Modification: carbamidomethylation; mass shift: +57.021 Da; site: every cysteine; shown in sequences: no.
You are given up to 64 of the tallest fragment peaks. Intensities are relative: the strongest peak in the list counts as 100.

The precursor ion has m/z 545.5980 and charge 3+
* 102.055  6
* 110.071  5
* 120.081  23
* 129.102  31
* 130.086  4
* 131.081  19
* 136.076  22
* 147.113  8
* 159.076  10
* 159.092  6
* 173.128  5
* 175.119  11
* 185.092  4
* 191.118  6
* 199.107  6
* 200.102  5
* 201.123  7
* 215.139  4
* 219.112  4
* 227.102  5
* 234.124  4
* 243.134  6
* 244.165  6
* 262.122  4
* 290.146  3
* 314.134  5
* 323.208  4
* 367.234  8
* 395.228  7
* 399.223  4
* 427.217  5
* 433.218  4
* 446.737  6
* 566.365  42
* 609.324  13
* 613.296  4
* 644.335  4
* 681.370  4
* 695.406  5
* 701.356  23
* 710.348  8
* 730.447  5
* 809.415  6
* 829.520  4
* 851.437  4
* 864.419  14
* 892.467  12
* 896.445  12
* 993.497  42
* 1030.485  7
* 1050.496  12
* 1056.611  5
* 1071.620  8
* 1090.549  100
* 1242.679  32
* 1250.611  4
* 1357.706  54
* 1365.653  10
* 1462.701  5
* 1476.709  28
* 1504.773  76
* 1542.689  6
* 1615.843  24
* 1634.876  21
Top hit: SAPQ(+0.98)SIWYGEDRPK, 95%
Elemental formula: C73H107N19O24
Monoisotopic mass: 1633.7736 Da
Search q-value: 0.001
Measured neutral mass: 1633.772 Da
Order not shown by the fragments: S1-A2, P3-Q4, S5-I6, E10-R12
What each peak is: 102.055 [E immonium]; 129.102 [y(1)-H2O]; 130.086 [y(1)-NH3]; 131.081 [a(2)]; 136.076 [Y immonium]; 147.113 [y(1)]; 159.076 [b(2)]; 159.092 [W immonium]; 244.165 [y(2)]; 644.335 [y(5)]; 701.356 [y(6)]; 864.419 [y(7)]; 1050.496 [y(8)]; 1250.611 [y(10)]; 1476.709 [y(12)]

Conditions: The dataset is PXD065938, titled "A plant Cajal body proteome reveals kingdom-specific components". Taxonomy: Nicotiana benthamiana. Experimental condition: material: leaf nuclear fractions and isolated Cajal bodies; extract: fluorescence-activated sorted nuclei and particles, crosslink reversed; method: label-free, Orbitrap Exploris 480, top20 HCD; pooled peak list. Proteins were cut into peptides with trypsin. Processing: isotope clusters collapsed and converted to charge 1; other peaks left as measured.